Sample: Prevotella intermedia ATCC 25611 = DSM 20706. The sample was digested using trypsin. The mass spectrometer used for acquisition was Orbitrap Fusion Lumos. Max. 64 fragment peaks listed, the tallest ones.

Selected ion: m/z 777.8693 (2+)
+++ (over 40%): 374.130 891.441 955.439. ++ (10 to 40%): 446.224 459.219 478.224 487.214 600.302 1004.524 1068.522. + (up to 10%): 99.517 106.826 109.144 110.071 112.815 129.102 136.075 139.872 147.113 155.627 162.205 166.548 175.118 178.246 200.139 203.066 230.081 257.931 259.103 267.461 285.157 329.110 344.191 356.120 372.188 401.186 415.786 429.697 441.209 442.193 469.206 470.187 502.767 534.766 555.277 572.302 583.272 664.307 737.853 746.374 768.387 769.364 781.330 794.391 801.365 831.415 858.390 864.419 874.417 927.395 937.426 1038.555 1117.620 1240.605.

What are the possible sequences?
DSGNILPGHGGM(ox)LDR (0.99)

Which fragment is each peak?
891.441 y9-CH4SO | 955.439 y9 | 374.130 b4 | 487.214 b5 | 1068.522 y10 | 478.224 y9++ | 1004.524 y10-CH4SO | 459.219 a5 | 600.302 b6 | 446.224 y9-CH4SO++ | 664.307 y6 | 470.187 b5-NH3 | 175.118 y1 | 203.066 b2 | 534.766 y10++ | 401.186 y7++ | 858.390 y8 | 583.272 b6-NH3 | 356.120 b4-H2O | 794.391 y8-CH4SO | 801.365 y7 | 259.103 SGN internal | 937.426 y9-H2O | 572.302 a6 | 372.188 SGNI internal | 285.157 GNI internal | 502.767 y10-CH4SO++ | 429.697 y8++ | 469.206 b5-H2O | 110.071 immonium H

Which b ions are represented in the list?
b2, b4, b5 and b6.

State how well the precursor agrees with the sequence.
Calculation gives m/z 777.8701, hence an error of -1.0 ppm.